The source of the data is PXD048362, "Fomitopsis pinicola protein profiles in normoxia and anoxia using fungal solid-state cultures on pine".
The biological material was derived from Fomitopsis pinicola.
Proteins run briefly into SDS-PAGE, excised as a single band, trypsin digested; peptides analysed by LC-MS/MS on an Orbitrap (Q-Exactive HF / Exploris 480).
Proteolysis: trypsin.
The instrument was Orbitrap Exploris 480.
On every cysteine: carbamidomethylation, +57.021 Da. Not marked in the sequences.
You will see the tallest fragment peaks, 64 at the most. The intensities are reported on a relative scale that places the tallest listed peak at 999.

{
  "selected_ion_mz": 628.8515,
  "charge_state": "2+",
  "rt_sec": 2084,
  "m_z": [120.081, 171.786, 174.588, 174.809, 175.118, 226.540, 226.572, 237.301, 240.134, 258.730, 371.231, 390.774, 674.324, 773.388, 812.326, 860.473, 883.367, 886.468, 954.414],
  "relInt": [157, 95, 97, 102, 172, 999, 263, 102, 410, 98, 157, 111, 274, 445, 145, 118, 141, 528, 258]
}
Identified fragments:
y1	175.12
y6	674.32
y7	773.39
y8	886.47
b4	371.23
b3-H2O	240.13
Leading candidate: GTVIIVANEGQR [0.90]
Molecular formula: C53H93N17O18; Precursor mass error: -0.0 ppm; Matched intensity: 43%; Cleavages seen: 4 of 11; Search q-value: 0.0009; Measured neutral mass: 1255.688 Da